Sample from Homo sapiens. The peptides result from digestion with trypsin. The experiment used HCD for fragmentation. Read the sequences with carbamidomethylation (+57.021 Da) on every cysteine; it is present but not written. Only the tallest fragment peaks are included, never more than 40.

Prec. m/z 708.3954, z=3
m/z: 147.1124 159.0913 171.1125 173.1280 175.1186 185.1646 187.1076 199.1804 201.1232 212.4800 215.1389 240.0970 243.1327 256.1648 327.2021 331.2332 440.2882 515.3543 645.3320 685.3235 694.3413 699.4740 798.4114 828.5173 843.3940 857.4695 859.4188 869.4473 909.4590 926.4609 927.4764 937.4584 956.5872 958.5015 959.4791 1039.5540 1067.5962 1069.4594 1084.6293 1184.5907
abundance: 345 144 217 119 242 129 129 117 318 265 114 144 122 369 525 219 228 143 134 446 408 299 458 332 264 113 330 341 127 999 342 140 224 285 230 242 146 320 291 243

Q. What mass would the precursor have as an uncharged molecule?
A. The m/z less the proton mass (1.00728), all multiplied by 3, is 2122.164 Da.

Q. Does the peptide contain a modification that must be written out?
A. Yep: carbamylation on the N-terminus.

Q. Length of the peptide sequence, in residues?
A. 19 residues long.

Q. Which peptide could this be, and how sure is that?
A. (carb)-RLEDQLAGLQQELAALALK
ID confidence: 0.90

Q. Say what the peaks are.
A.
- y1, 147.1124
- GL internal, 171.1125
- LE-CO internal, 215.1389
- LE internal, 243.1327
- LAA internal, 256.1648
- AALA internal, 327.2021
- y3, 331.2332
- y5, 515.3543
- b5, 685.3235
- y7, 699.4740
- b6, 798.4114
- y8, 828.5173
- b7, 869.4473
- b8, 926.4609
- y9, 956.5872
- b9, 1039.5540
- y10-NH3, 1067.5962
- y10, 1084.6293

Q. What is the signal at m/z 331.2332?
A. m/z: 331.2332 | Ion: y3 | Description: the last 3 residues (ALK), charge 1+

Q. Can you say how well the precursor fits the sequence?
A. The error is -4.8 ppm relative to the theoretical m/z of 708.3988.